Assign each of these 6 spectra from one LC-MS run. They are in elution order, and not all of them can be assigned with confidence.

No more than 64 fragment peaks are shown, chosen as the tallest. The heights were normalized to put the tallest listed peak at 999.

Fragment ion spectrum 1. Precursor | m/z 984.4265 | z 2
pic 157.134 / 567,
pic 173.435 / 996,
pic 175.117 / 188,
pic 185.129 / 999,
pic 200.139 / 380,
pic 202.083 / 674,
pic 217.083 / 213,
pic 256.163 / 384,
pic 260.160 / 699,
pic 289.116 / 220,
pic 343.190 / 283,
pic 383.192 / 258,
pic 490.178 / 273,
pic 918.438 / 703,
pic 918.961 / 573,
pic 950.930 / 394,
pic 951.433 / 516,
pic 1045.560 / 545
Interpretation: not identified

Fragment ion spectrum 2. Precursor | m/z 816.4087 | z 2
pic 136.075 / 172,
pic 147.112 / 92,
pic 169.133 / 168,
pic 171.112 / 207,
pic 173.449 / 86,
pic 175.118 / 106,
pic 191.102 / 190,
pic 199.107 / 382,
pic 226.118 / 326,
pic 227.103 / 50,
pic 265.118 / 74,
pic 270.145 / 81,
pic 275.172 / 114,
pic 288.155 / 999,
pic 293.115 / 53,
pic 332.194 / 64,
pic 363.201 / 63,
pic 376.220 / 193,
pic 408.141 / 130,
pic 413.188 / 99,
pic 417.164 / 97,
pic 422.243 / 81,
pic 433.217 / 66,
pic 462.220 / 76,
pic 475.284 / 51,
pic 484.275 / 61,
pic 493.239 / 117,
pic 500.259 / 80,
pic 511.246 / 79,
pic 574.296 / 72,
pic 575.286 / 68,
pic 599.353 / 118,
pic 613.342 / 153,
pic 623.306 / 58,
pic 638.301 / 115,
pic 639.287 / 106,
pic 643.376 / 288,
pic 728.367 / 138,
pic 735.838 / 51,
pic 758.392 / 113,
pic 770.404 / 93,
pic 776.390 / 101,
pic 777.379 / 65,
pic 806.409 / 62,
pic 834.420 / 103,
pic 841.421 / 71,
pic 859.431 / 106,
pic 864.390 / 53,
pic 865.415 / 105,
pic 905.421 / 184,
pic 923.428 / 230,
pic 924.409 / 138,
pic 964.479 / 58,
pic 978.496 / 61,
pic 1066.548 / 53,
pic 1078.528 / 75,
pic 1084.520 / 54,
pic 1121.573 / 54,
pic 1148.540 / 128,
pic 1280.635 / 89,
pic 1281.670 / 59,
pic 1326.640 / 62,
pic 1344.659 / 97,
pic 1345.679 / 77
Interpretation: GGK(ac)PEPPAM(ox)PQPVPTA
Est. probability: 0.60
Alternatives: (ac)-GGKPEPPAM(ox)PQPVPTA (0.25)
Protein: Small ribosomal subunit protein uS3 (Rps3, P62908) | Organism: Mus musculus
Labelled peaks for the leading candidate:
- y2, 191.102
- y3-H2O, 270.145
- y3, 288.155
- b9^2, 462.220
- y5, 484.275
- b5-H2O, 493.239
- b5, 511.246
- b12^2, 623.306
- b8-H2O, 758.392
- b8, 776.390
- b9-CH4SO, 859.431
- b9-H2O, 905.421
- b9, 923.428
- y11, 1121.573
- b11, 1148.540
- b13-H2O, 1326.640
- b13, 1344.659

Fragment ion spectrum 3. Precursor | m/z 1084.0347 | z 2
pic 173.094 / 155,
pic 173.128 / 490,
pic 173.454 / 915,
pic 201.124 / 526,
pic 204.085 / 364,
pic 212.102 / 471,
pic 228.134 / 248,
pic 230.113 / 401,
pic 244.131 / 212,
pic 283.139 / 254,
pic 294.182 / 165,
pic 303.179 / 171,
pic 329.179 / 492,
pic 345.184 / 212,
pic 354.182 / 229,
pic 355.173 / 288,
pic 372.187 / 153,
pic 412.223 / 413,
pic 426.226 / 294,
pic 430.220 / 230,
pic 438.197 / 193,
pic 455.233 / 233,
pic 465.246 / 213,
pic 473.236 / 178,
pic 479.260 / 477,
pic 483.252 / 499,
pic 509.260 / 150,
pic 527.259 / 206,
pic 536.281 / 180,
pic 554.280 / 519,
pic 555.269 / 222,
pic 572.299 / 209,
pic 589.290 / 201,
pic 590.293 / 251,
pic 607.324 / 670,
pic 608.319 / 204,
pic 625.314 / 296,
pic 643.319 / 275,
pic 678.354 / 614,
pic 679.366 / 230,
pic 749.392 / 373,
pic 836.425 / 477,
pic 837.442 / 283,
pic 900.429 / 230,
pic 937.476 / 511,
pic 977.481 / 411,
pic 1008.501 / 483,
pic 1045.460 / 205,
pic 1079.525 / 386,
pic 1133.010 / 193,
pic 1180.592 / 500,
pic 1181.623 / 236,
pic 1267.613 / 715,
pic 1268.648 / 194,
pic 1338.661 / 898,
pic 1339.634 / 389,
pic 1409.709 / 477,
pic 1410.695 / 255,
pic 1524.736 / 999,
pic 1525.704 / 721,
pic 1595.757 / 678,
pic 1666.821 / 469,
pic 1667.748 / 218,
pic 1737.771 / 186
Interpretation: no reliable match

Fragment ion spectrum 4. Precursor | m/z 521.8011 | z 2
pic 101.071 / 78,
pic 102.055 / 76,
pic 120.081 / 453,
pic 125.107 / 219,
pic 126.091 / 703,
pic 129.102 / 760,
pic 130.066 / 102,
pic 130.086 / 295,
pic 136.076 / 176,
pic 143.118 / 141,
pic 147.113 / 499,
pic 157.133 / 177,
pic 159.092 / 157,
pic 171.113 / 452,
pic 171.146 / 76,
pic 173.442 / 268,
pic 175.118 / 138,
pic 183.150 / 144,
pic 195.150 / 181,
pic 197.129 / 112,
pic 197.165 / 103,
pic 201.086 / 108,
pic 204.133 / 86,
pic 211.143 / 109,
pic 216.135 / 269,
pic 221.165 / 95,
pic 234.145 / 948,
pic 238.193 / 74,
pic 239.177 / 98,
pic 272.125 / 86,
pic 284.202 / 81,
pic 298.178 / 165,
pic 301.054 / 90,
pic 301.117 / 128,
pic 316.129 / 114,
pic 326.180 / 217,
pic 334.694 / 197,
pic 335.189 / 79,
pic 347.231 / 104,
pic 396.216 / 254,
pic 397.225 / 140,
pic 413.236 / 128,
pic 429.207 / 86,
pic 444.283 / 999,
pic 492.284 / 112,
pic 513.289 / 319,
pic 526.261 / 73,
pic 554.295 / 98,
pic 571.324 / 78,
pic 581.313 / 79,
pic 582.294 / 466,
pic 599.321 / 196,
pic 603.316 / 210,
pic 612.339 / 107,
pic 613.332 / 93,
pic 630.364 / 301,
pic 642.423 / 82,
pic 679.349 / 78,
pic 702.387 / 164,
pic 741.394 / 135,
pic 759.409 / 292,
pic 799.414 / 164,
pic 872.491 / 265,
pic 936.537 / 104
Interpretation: (ac)-KLEWPLSK
Est. probability: 0.98
Share of listed intensity explained: 61% | Protein: Glyoxalase domain-containing protein 4 (Glod4, Q9CPV4) | Organism: Mus musculus
Labelled peaks:
- imm(E), 102.055
- y1-H2O, 129.102
- y1-NH3, 130.086
- a1, 143.118
- y1, 147.113
- imm(W), 159.092
- b1, 171.113
- internal-PL-CO, 183.150
- internal-PL, 211.143
- y2-H2O, 216.135
- y2, 234.145
- b2, 284.202
- internal-PLS, 298.178
- internal-EW, 316.129
- y3, 347.231
- b3-NH3, 396.216
- internal-WPL, 397.225
- b3, 413.236
- y4, 444.283
- p-NH3^2, 513.289
- a4, 571.324
- b4-H2O, 581.313
- b4-NH3, 582.294
- b4, 599.321
- y5-NH3, 613.332
- y5, 630.364
- b5-NH3, 679.349
- y6-H2O, 741.394
- y6, 759.409
- y7, 872.491

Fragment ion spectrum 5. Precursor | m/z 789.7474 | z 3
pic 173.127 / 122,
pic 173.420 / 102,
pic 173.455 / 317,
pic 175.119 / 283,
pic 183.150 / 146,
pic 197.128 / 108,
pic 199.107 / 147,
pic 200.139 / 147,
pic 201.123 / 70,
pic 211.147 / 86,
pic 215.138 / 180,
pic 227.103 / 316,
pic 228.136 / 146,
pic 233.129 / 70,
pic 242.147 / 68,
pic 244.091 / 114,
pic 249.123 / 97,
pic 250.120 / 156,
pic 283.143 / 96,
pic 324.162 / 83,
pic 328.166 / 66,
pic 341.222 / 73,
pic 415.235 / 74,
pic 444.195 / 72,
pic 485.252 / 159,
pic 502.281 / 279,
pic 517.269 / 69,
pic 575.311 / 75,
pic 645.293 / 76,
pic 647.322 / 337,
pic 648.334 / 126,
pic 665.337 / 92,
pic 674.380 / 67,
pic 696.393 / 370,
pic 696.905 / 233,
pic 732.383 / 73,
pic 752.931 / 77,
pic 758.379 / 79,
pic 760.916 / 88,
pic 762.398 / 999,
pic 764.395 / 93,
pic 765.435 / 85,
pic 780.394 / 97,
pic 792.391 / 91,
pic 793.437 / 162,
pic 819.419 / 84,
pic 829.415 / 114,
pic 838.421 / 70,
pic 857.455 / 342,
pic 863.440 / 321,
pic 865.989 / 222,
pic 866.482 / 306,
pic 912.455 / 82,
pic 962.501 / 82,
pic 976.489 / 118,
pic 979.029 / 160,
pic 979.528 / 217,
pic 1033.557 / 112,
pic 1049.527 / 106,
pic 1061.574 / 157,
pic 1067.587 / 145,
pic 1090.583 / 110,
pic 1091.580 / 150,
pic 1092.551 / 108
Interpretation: unassigned

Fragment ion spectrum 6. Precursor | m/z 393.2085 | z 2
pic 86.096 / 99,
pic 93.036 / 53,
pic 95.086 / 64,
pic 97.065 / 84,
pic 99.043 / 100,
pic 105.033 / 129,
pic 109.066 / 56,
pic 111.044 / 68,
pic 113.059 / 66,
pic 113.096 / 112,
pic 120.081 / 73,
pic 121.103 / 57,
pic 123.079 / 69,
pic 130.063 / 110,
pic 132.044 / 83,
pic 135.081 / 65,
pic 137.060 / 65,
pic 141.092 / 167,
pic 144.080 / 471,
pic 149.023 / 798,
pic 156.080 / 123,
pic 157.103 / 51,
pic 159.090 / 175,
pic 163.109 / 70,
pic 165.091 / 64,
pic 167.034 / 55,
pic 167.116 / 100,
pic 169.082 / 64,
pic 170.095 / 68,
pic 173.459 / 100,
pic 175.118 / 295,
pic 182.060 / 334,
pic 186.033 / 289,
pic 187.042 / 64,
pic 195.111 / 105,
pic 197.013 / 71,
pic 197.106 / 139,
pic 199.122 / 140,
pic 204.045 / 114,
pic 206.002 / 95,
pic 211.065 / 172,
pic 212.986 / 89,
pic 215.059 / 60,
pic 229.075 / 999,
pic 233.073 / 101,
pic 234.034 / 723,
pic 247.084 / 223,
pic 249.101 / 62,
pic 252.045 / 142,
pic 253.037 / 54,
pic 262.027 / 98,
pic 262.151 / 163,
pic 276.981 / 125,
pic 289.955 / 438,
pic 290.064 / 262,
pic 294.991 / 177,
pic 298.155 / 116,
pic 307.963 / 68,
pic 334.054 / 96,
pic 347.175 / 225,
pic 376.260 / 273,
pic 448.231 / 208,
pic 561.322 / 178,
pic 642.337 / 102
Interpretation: no reliable match

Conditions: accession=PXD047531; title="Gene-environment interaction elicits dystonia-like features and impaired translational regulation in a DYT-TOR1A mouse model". The biological source of the sample is Mus musculus. The sample: material: cerebral cortex; treatment: naive (no nerve injury); fraction: 5. The digest was prepared with trypsin. Instrument used: Orbitrap Fusion. Fragmentation used: HCD.